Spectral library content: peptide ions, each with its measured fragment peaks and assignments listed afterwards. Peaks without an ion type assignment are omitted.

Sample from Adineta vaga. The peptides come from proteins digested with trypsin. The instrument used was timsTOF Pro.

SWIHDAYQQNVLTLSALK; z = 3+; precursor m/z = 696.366
745.481 | 999 "y7"
632.398 | 742 "y6"
873.388 | 532 "b7"
1129.509 | 392 "b9"
958.593 | 342 "y9"
844.548 | 326 "y8"
1342.623 | 324 "b11"
710.327 | 295 "b6"
622.279 | 256 "b10++"
845.390 | 207 "a7"
531.355 | 201 "y5"
1325.588 | 183 "b11-NH3"
1001.444 | 175 "b8"
671.813 | 126 "b11++"
418.269 | 86 "y4"
501.230 | 59 "b8++"
598.849 | 51 "y11-H2O++"
991.519 | 47 "y17-H2O++"
855.368 | 45 "b7-H2O"
692.318 | 41 "b6-H2O"
Confidence: 0.99

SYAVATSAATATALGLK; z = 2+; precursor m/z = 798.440
1175.664 | 999 "y13"
1104.627 | 871 "y12"
322.140 | 857 "b3"
845.507 | 688 "y9"
1003.579 | 668 "y11"
774.473 | 530 "y8"
916.543 | 512 "y10"
673.427 | 307 "y7"
223.108 | 300 "a2"
393.210 | 247 "a4"
421.205 | 216 "b4"
251.103 | 204 "b2"
602.388 | 175 "y6"
1157.652 | 163 "y13-H2O"
662.316 | 154 "b7-H2O"
575.282 | 152 "b6-H2O"
501.338 | 138 "y5"
304.131 | 133 "b3-H2O"
664.383 | 120 "y15-H2O++"
430.303 | 108 "y4"
1274.735 | 83 "y14"
804.390 | 82 "b9-H2O"
733.351 | 79 "b8-H2O"
403.202 | 74 "b4-H2O"
976.475 | 67 "b11-H2O"
Confidence: 0.99

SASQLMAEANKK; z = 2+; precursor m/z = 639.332
791.408 | 999 "y7"
904.495 | 704 "y8"
660.369 | 608 "y6"
1277.654 | 576 "parent"
1119.584 | 402 "y10"
589.331 | 212 "y5"
1032.550 | 208 "y9"
1015.528 | 199 "y9-NH3"
1014.533 | 164 "y9-H2O"
460.289 | 151 "y4"
356.159 | 124 "b4-H2O"
487.253 | 112 "b5"
374.169 | 100 "b4"
630.323 | 72 "parent-H2O++"
459.258 | 68 "a5"
469.241 | 66 "b5-H2O"
329.183 | 57 "internal-SQL"
389.251 | 57 "y3"
1190.620 | 54 "y11"
643.342 | 49 "y6-NH3"
216.097 | 46 "internal-SQ"
470.227 | 41 "b5-NH3"
372.227 | 30 "y3-NH3"
386.166 | 29 "internal-AEAN"
618.291 | 29 "b6"
275.209 | 27 "y2"
818.374 | 26 "b8"
600.280 | 24 "b6-H2O"
Confidence: 0.99